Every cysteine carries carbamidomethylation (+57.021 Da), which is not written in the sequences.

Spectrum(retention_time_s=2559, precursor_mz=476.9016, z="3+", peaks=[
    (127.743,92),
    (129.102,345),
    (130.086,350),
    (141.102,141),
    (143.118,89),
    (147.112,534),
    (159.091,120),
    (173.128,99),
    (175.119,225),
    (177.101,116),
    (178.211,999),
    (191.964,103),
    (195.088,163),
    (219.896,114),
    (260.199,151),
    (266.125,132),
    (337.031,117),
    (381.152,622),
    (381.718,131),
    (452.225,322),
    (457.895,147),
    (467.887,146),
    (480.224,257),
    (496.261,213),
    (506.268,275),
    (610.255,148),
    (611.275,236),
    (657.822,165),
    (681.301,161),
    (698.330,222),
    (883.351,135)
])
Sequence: HGADVNAK(gg)DM(ox)LK
Certainty: confident
Close rivals: -
Precursor error: +0.2 ppm; Explained intensity: 41%; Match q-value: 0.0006; Source protein: GA-binding protein subunit beta-1 (GABPB1, Q06547); Residues: 93-104; Observed mass: 1427.683 Da
Peaks accounted for:
m/z 381.152: b4
m/z 147.112: y1
m/z 130.086: y1-NH3
m/z 129.102: y1-H2O
m/z 452.225: a5
m/z 480.224: b5
m/z 195.088: b2
m/z 260.199: y2
m/z 266.125: b3

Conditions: Species of origin: Homo sapiens. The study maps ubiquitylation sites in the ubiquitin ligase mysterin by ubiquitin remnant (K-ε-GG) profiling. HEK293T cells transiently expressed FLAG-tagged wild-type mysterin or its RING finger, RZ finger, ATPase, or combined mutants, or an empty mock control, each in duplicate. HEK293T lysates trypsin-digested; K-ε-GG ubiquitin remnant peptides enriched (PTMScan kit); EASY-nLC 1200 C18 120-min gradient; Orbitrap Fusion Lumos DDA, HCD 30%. Protease for the digest: trypsin. For these measurements the instrument was Orbitrap Fusion Lumos and fragmentation was done by HCD.